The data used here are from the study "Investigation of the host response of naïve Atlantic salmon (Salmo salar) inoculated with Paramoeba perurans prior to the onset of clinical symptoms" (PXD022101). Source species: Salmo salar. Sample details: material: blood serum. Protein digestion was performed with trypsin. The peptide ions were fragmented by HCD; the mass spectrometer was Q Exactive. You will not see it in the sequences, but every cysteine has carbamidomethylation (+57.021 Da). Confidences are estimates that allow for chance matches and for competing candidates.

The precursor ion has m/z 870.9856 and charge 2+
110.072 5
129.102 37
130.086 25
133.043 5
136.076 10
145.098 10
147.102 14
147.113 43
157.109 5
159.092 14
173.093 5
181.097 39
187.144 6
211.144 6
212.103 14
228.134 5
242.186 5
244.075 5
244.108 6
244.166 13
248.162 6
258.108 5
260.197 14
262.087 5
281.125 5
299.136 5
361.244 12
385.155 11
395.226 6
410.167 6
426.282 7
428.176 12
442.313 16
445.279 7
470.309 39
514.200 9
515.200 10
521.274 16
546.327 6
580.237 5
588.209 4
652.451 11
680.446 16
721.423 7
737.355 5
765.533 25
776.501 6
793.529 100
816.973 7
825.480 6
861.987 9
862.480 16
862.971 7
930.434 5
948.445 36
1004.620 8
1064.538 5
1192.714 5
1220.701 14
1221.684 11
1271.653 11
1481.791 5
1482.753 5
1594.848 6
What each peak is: y(1) +K = 147.11; y(2) +L = 260.20; y(3) +T = 361.24; y(4) +C = 521.27; y(6) +SE = 737.36; y(8) +PN = 948.45; y(11) +PIL = 1271.65; b(4) = 470.31; b(6) +PI = 680.45; b(7) +L = 793.53; b(9) +PN = 1004.62; b(10)++ +S = 546.33; b(11) +E = 1220.70; b(13) +CT = 1481.79; b(14) +L = 1594.85; y(1)-H2O = 129.10; y(1)-NH3 = 130.09; y(2)-H2O = 242.19; y(8)-H2O = 930.43; b(7)-NH3 = 776.50; a(4) = 442.31; a(6) = 652.45; a(7) = 765.53; p-H2O++ = 861.99; p-NH3++ = 862.48; internal-PI = 211.14; internal-PN = 212.10; internal-CT-H2O = 244.08; internal-CT = 262.09; internal-PNS-H2O = 281.13; internal-PNS = 299.14; internal-PNSE = 428.18; internal-PNSEC = 588.21; Imm-C(cam) = 133.04
Candidate sequences: {"RLTVPILPNSECTLK": "99%"}
Modifications: only the fixed ones
Bond coverage: 9 of 14
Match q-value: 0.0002
Protein: Coagulation factor VIIi (f7i, A0ABM3D8P3)
Location: 343-357
Precursor neutral mass: 1739.957 Da
Order not fixed by the main ion series: R1-V4, P5-I6, P8-N9